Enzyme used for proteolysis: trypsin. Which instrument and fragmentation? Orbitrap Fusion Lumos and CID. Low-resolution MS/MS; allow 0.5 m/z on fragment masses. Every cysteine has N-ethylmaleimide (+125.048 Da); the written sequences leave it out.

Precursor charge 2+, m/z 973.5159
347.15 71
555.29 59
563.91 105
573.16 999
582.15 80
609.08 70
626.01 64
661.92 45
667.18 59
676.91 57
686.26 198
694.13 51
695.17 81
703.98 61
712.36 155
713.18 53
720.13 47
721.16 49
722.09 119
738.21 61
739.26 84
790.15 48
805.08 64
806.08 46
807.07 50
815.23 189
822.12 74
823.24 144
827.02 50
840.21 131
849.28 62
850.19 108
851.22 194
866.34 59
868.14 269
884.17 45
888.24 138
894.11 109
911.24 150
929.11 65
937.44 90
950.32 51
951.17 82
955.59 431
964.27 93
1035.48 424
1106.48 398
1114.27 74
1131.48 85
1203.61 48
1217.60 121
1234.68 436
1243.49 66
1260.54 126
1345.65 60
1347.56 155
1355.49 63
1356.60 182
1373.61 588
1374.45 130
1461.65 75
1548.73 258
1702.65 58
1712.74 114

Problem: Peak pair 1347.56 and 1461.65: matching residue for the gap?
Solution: For a gap of 114.09, the match is asparagine (N), with residue mass 114.04.

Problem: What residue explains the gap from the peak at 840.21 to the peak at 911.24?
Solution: A difference of 71.03 is observed; it matches alanine (A), residue mass 71.04.

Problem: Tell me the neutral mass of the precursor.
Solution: By the relation M = (m/z − 1.00728) × 2, M is 1945.017 Da.

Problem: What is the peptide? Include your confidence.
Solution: VAGGISNIQAGYEIPELSK
Chance of being right: 0.99

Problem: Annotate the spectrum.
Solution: 347.15 y3, 573.16 y5, 686.26 y6, 815.23 y7, 1035.48 y9, 1106.48 y10, 1234.68 y11, 1347.56 y12, 1461.65 y13, 1548.73 y14, 888.24 y17++, 712.36 b8, 840.21 b9, 911.24 b10, 1131.48 b12, 1260.54 b13, 1373.61 b14, 1712.74 b17, 555.29 y5-H2O, 1217.60 y11-NH3, 582.15 b7-NH3, 694.13 b8-H2O, 695.17 b8-NH3, 823.24 b9-NH3, 950.32 b11-H2O, 1243.49 b13-NH3, 1355.49 b14-H2O, 1356.60 b14-NH3, 1345.65 a14, 964.27 prec-H2O++, 713.18 b8 isotope, 1374.45 b14 isotope

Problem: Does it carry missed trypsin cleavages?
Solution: No, none.

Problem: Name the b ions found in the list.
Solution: b8, b9, b10, b12, b13, b14 and b17.

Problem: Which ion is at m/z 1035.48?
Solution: The peak at m/z 1035.48 comes from y9, that is, the last 9 residues (GYEIPELSK), charge 1+.

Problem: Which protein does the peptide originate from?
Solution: Acidic mammalian chitinase (Chia, Q91XA9), residues 184 to 202; it is shared, with other genes numbering 1.